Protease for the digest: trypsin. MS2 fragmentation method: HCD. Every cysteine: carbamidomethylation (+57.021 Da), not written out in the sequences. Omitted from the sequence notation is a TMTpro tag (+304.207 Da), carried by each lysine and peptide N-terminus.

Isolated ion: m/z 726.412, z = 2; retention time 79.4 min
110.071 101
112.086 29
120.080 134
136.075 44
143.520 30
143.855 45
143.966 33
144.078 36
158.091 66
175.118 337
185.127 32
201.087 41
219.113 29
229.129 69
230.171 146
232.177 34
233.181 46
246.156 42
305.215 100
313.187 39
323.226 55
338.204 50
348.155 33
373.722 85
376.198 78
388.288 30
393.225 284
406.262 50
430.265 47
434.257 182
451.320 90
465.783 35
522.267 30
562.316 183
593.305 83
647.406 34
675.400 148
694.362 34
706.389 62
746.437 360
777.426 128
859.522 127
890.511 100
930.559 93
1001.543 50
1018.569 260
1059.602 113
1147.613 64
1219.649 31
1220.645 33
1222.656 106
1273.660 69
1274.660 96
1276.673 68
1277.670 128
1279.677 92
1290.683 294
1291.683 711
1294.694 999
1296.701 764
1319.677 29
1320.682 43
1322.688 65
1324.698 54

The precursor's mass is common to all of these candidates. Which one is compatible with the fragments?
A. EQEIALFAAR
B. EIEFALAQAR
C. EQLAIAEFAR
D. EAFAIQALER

The answer is EQLAIAEFAR, option C. Tally of matched b and y ions: 6 for A, 4 for B, 16 for C and 3 for D.

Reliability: 99%
Matched peaks:
imm(R-NH3): 112.09
imm(F): 120.08
y1-NH3: 158.09
y1: 175.12
y2-NH3: 229.13
y2: 246.16
whole tag: 305.22
int. QLA: 313.19
int. AEF: 348.16
y3-NH3: 376.20
y3: 393.23
a1: 406.26
b1: 434.26
y4: 522.27
b2: 562.32
y5: 593.31
a3: 647.41
b3: 675.40
y6: 706.39
b4: 746.44
y7: 777.43
b5: 859.52
y8: 890.51
b6: 930.56
y9-NH3: 1001.54
y9: 1018.57
b7: 1059.60